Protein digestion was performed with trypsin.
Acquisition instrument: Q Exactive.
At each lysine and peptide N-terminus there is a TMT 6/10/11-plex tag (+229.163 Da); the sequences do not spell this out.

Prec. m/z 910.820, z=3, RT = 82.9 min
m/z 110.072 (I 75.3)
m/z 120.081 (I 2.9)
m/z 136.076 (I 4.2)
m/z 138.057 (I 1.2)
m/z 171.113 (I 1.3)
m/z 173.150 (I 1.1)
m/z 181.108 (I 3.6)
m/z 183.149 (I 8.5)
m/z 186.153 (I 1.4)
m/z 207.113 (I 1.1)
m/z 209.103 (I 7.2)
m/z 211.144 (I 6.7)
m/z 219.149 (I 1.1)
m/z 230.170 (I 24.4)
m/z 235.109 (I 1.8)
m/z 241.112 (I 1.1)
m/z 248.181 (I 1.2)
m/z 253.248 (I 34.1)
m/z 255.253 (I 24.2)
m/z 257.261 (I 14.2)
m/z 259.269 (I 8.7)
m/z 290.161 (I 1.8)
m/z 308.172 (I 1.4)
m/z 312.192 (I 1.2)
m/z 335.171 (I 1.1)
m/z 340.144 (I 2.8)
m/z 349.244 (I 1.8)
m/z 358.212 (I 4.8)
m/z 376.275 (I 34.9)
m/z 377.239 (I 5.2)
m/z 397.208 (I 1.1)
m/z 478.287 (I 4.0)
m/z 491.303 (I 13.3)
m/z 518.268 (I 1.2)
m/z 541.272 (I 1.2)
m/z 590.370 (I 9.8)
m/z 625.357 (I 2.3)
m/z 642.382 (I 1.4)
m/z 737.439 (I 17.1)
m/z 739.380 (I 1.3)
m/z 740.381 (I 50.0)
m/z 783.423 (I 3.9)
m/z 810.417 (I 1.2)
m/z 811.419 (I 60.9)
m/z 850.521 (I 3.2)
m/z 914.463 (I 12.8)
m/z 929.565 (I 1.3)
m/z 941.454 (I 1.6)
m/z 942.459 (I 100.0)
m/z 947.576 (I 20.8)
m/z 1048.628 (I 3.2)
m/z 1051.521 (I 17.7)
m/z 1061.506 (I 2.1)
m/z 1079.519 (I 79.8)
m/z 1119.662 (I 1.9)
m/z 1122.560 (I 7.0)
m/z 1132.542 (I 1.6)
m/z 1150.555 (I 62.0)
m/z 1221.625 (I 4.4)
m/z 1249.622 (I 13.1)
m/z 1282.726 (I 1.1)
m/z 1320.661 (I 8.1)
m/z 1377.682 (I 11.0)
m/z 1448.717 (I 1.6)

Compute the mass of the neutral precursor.
The neutral mass is 2729.438 Da, from (m/z − 1.00728) × 3.

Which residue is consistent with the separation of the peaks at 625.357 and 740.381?
A gap of 115.024 fits aspartate (D), residue mass 115.027.

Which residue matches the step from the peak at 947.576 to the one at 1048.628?
gap=101.052; residue=threonine (T); residue mass=101.048

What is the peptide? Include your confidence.
FTFDAMHAVAGAYATPIFVDK
Estimated probability: 99%

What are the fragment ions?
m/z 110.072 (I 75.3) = imm(H)
m/z 120.081 (I 2.9) = imm(F)
m/z 136.076 (I 4.2) = imm(Y)
m/z 138.057 (I 1.2) = none
m/z 171.113 (I 1.3) = int AV
m/z 173.150 (I 1.1) = none
m/z 181.108 (I 3.6) = int HA-CO
m/z 183.149 (I 8.5) = int PI-CO
m/z 186.153 (I 1.4) = none
m/z 207.113 (I 1.1) = int AY-CO
m/z 209.103 (I 7.2) = int HA
m/z 211.144 (I 6.7) = int PI
m/z 219.149 (I 1.1) = none
m/z 230.170 (I 24.4) = tag ion
m/z 235.109 (I 1.8) = int AY
m/z 241.112 (I 1.1) = none
m/z 248.181 (I 1.2) = none
m/z 253.248 (I 34.1) = none
m/z 255.253 (I 24.2) = none
m/z 257.261 (I 14.2) = none
m/z 259.269 (I 8.7) = none
m/z 290.161 (I 1.8) = none
m/z 308.172 (I 1.4) = int HAV
m/z 312.192 (I 1.2) = int TPI
m/z 335.171 (I 1.1) = none
m/z 340.144 (I 2.8) = int AMH
m/z 349.244 (I 1.8) = a1
m/z 358.212 (I 4.8) = int PIF
m/z 376.275 (I 34.9) = y1
m/z 377.239 (I 5.2) = b1
m/z 397.208 (I 1.1) = none
m/z 478.287 (I 4.0) = b2
m/z 491.303 (I 13.3) = y2
m/z 518.268 (I 1.2) = none
m/z 541.272 (I 1.2) = none
m/z 590.370 (I 9.8) = y3
m/z 625.357 (I 2.3) = b3
m/z 642.382 (I 1.4) = none
m/z 737.439 (I 17.1) = y4
m/z 739.380 (I 1.3) = none
m/z 740.381 (I 50.0) = b4
m/z 783.423 (I 3.9) = a5
m/z 810.417 (I 1.2) = none
m/z 811.419 (I 60.9) = b5
m/z 850.521 (I 3.2) = y5
m/z 914.463 (I 12.8) = a6
m/z 929.565 (I 1.3) = y6-H2O
m/z 941.454 (I 1.6) = none
m/z 942.459 (I 100.0) = b6
m/z 947.576 (I 20.8) = y6
m/z 1048.628 (I 3.2) = y7
m/z 1051.521 (I 17.7) = a7
m/z 1061.506 (I 2.1) = b7-H2O
m/z 1079.519 (I 79.8) = b7
m/z 1119.662 (I 1.9) = y8
m/z 1122.560 (I 7.0) = a8
m/z 1132.542 (I 1.6) = b8-H2O
m/z 1150.555 (I 62.0) = b8
m/z 1221.625 (I 4.4) = a9
m/z 1249.622 (I 13.1) = b9
m/z 1282.726 (I 1.1) = y9
m/z 1320.661 (I 8.1) = b10
m/z 1377.682 (I 11.0) = b11
m/z 1448.717 (I 1.6) = b12

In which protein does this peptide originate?
Phosphoglucomutase, chloroplastic (PGMP, Q9SM59, Pisum sativum), residues 280 to 300; number of other genes with the same peptide: 1.

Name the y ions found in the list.
y1, y2, y3, y4, y5, y6, y7, y8 and y9.

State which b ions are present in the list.
b1, b2, b3, b4, b5, b6, b7, b8, b9, b10, b11 and b12.